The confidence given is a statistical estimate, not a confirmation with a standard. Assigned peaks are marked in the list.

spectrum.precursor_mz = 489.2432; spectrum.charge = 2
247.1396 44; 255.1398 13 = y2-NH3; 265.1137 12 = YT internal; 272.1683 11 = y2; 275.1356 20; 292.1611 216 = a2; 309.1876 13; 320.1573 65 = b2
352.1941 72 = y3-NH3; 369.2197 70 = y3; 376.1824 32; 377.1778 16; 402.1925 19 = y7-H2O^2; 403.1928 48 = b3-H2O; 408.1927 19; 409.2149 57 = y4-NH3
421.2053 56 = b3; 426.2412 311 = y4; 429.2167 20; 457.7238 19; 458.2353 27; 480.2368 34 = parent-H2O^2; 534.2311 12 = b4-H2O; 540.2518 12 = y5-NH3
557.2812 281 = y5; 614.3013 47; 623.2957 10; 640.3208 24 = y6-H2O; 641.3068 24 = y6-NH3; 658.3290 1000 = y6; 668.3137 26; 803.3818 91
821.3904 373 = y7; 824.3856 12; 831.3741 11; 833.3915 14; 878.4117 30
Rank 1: (+57.02)-VYTMGPPR
Probability correct: 70%

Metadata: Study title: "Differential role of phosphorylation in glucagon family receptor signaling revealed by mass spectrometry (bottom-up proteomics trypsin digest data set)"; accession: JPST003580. Biological source: Homo sapiens. Conditions of this sample: strain: FreeStyle 293-F; material: cells; treatment: GIP (1-42); dose: 1 µM; time: 10 min. The proteins underwent trypsin digestion.